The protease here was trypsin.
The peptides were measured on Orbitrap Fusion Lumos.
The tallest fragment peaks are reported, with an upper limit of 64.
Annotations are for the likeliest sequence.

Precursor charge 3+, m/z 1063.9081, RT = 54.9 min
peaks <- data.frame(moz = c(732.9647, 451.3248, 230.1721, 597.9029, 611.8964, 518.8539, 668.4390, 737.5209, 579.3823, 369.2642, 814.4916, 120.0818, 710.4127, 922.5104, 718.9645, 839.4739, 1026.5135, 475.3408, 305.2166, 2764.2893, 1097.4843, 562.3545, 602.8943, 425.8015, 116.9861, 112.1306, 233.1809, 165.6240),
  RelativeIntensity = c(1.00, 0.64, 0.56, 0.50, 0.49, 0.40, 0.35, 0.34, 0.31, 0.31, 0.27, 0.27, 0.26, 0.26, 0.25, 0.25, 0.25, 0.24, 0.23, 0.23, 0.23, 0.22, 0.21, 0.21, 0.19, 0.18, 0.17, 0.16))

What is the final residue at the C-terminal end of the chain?
Lysine [K].

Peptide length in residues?
It has 19 residues.

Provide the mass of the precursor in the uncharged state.
It comes to 3188.702 Da, via (m/z − 1.00728) × 3.

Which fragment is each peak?
y1 = 451.32 | y2 = 579.38 | y3 = 710.41 | y4 = 839.47 | b1 = 737.52 | b1^2+ = 369.26 | b2^2+ = 425.80 | b3^2+ = 475.34 | b4^2+ = 518.85 | b5^2+ = 611.90 | b6^2+ = 668.44 | b7^2+ = 732.96 | b8^2+ = 814.49 | b10^2+ = 922.51 | y2-NH3 = 562.35 | b5-H2O^2+ = 602.89 | imm F = 120.08 | tag ion = 305.22

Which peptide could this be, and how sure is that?
(tmtpro)-K(tmtpro)IVSWLEYESSFSGEEMQK(tmtpro)
Match confidence: 99%
Close rivals: nothing close

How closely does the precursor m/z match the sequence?
Error +4.4 ppm vs. calculated m/z 1063.9035.

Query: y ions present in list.
y1, y2, y3 and y4.